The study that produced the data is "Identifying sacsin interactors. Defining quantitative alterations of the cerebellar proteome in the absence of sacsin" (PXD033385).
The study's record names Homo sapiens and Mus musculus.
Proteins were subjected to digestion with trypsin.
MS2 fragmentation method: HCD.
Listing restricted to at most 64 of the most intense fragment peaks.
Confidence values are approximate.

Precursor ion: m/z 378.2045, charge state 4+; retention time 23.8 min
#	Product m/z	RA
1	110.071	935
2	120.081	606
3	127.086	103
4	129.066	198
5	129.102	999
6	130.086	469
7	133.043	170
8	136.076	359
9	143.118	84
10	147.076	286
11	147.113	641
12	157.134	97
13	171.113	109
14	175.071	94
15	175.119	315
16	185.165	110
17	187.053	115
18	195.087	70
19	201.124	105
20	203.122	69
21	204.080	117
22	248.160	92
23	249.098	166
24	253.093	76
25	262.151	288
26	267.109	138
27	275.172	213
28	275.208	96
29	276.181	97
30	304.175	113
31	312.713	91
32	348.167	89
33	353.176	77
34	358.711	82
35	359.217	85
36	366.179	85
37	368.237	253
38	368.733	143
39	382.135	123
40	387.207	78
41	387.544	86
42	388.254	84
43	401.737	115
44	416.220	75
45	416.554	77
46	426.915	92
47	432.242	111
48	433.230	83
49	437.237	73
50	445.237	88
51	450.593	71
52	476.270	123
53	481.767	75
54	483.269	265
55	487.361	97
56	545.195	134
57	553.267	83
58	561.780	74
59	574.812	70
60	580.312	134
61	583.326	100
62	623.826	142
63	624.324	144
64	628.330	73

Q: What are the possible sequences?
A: C[Carbamidomethyl]AINRLHQELGAK
How sure: very high
Could also be: n/a

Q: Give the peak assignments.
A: immonium H 110.071, y1-H2O 129.102, y1-NH3 130.086, a1 133.043, y1 147.113, y2-NH3 201.124, a2 204.080, y3 275.172, y4 388.254, y11(3+) 426.915, b7(2+) 433.230, y12(3+) 450.593, b9-NH3(2+) 553.267, b9(2+) 561.780, y10-NH3(2+) 574.812, y10(2+) 583.326, y6-NH3 628.330

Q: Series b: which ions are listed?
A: b7 and b9.

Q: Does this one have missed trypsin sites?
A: n = 1; after R5.

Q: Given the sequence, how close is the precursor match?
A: By calculation the m/z is 378.2043, which means an error of +0.5 ppm.

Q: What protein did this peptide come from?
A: Glycogen debranching enzyme (Agl, F8VPN4, Mus musculus), residues 703 to 715.